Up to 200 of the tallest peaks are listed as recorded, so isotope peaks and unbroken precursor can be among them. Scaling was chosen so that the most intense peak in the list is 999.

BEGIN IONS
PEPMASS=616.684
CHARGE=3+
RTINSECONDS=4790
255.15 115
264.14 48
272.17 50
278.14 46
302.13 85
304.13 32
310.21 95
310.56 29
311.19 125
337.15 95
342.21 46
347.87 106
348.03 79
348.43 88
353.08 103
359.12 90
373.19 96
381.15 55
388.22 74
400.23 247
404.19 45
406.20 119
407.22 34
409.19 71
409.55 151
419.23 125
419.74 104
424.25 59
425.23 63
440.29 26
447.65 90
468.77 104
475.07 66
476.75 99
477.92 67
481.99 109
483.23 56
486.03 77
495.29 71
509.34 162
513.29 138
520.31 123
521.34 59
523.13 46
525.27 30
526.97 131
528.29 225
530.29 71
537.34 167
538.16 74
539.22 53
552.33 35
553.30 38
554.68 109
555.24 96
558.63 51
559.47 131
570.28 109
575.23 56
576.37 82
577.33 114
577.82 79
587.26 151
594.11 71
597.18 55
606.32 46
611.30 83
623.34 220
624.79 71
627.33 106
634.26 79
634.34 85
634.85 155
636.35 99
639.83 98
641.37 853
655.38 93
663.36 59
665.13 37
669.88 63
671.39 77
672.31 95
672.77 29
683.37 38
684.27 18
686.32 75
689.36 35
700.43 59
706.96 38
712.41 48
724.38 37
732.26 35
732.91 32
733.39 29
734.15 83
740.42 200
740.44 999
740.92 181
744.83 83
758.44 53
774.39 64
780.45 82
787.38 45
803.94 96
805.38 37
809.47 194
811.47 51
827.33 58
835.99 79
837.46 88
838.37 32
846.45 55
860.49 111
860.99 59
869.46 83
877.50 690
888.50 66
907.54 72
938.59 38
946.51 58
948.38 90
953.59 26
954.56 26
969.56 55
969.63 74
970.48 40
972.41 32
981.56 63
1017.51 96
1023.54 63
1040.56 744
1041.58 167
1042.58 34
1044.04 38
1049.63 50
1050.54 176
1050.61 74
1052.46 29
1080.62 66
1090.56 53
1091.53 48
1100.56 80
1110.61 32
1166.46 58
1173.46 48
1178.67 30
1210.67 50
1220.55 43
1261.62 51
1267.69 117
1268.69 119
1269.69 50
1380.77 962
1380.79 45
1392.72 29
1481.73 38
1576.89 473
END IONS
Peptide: ASLPVLNIYHVLQQPR 99%
Chemical formula: C85H138N24O22 | Calculated mass: 1847.0418 Da | Share of listed intensity explained: 42% | Backbone bonds with an ion: 12 of 15 | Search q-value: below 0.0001 | Order taken from the database: A1-P4
Explained peaks: {"740.44": "y6", "1380.77": "y11", "641.37": "y5", "1040.56": "y8", "877.50": "y7", "1576.89": "b14", "400.23": "y3", "528.29": "y4", "740.42": "y12²⁺", "740.92": "y12²⁺ iso1", "537.34": "PVLNI internal", "1268.69": "y10 iso1", "1267.69": "y10", "255.15": "y2-NH3", "577.33": "y9²⁺", "860.49": "y7-NH3", "310.21": "LPV internal", "837.46": "b15²⁺", "634.34": "y10²⁺", "780.45": "y13-NH3²⁺", "577.82": "y9²⁺ iso1", "1023.54": "y8-NH3", "1269.69": "y10 iso2", "440.29": "VLNI internal"}

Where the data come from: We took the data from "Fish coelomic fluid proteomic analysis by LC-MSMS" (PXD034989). Proteolytic enzyme: trypsin. MS used: timsTOF Pro.